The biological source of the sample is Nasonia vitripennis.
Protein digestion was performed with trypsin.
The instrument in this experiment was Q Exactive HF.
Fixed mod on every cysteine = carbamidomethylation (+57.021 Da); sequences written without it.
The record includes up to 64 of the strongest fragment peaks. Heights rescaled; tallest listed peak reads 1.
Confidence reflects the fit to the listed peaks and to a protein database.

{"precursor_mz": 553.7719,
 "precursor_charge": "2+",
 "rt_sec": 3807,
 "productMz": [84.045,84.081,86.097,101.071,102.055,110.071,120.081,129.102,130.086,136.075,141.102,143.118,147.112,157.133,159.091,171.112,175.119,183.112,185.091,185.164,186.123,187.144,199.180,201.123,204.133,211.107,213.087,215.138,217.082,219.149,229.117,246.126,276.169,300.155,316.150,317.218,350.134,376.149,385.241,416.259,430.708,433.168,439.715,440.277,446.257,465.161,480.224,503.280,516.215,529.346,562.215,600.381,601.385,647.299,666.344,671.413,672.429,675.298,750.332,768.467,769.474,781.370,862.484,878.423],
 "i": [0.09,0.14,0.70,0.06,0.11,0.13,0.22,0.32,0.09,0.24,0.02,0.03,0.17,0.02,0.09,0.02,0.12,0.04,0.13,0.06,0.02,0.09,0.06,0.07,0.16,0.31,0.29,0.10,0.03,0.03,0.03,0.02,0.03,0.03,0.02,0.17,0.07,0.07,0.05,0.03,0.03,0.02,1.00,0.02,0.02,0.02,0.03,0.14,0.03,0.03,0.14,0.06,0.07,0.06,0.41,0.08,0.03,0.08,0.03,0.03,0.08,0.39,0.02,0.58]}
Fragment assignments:
E-H2O immonium 84.045
K-NH3 immonium 84.081
L/I immonium 86.097
a(1) 102.055
y(1)-H2O 129.102
y(1)-NH3 130.086
Y immonium 136.075
int LG-CO 143.118
y(1) 147.112
int LG 171.112
int PD-CO 185.091
y(2)-H2O 186.123
a(2) 201.123
y(2) 204.133
b(2)-H2O 211.107
int PD 213.087
b(2) 229.117
int GEL 300.155
y(3) 317.218
int YGE 350.134
int PDY 376.149
y(8)-H2O²⁺ 430.708
int PDYG 433.168
y(8)²⁺ 439.715
y(4) 446.257
int DYGE 465.161
y(5) 503.280
int PDYGE 562.215
y(6) 666.344
int PDYGEL 675.298
y(7) 781.370
y(8) 878.423
Proposed sequence: (ac)-SVPDYGELGK, secure, 99%
Elemental formula: C49H75N11O18
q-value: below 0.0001
Protein match: Uncharacterized protein (A0A7M7G6R3)
Order taken from the database: S1-V2